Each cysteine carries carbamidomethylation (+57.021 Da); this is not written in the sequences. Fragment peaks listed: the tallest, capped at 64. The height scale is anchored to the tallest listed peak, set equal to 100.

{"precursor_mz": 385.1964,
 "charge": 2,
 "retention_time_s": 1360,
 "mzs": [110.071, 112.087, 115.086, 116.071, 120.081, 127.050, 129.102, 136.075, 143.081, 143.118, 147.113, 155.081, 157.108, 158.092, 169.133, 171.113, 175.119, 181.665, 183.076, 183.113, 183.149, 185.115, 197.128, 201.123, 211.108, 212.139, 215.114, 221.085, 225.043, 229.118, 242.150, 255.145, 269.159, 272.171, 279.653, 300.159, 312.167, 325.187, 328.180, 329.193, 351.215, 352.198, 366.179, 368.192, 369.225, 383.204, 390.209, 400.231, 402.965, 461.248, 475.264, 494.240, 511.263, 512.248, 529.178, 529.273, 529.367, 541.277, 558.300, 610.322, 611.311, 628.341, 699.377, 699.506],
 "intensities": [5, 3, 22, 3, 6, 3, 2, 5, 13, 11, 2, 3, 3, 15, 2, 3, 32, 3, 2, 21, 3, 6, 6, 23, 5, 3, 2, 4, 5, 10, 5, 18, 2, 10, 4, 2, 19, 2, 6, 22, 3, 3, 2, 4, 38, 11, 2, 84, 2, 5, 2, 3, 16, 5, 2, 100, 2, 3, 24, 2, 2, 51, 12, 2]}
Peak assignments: 112.087 -> immonium R-NH3; 157.108 -> y1-H2O; 158.092 -> y1-NH3; 175.119 -> y1; 201.123 -> a2; 211.108 -> b2-H2O; 229.118 -> b2; 255.145 -> y2-NH3; 272.171 -> y2; 351.215 -> y3-H2O; 352.198 -> y3-NH3; 369.225 -> y3; 541.277 -> y5
Hits:
#1 EVGDPPR 95%
Elemental formula: C32H52N10O12 | Error: +2.1 ppm | Bond coverage: 4 of 6 | Protein's organism: Mycobacterium tuberculosis | Observed mass: 768.378 Da
Probable co-eluting peptide: AAVEAGPR, charge 2, m/z 385.71; its peaks: 143.081 -> b2; 242.150 -> b3; 329.193 -> y3; 400.231 -> y4; 529.273 -> y5; 628.341 -> y6; 699.377 -> y7

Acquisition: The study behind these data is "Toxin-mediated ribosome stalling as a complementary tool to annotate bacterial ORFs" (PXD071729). This sample is of Mycobacterium tuberculosis H37Rv origin. Digestion of the proteins employed trypsin. Instrument used: Orbitrap Eclipse.